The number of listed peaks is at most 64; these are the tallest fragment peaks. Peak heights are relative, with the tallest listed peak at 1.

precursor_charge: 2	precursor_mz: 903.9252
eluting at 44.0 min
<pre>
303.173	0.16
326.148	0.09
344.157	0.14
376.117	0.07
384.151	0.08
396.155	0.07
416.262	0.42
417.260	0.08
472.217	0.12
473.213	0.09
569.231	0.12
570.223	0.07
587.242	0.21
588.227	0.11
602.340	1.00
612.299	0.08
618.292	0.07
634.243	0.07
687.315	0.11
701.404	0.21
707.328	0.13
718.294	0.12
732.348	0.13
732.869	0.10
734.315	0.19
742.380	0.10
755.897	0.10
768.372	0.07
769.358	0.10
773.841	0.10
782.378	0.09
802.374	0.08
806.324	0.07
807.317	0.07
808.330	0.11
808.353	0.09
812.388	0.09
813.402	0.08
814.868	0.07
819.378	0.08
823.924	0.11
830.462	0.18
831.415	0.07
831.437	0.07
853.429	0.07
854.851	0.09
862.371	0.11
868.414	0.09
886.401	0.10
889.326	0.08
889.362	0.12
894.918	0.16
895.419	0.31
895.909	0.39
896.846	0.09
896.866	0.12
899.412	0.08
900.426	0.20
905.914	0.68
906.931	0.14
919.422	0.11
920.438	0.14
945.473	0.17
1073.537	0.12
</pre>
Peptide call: ANSAQDFQDEVWLQR (99%)
Elemental formula: C78H115N23O27
Theoretical neutral mass: 1805.8333 Da
Mass error: +1.4 ppm
Explained intensity: 44%
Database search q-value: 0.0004
Order not fixed by the main ion series: N2-A4, Q14-R15
Interpreted peaks: 303.17 is y2, 326.15 is b4-H2O, 344.16 is b4, 416.26 is y3, 472.22 is b5, 569.23 is b6-H2O, 570.22 is b6-NH3, 587.24 is b6, 602.34 is y4, 701.40 is y5, 732.35 is y11 2+, 734.32 is b7, 802.37 is y13-H2O 2+, 830.46 is y6, 862.37 is b8, 868.41 is y14 2+, 894.92 is precursor-H2O 2+, 895.42 is precursor-NH3 2+, 945.47 is y7, 1073.54 is y8

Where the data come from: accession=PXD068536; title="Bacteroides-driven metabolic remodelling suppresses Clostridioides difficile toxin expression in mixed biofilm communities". Sample origin: Phocaeicola dorei CL02T00C15. Proteolytic enzyme: trypsin. Instrument of acquisition: timsTOF Pro.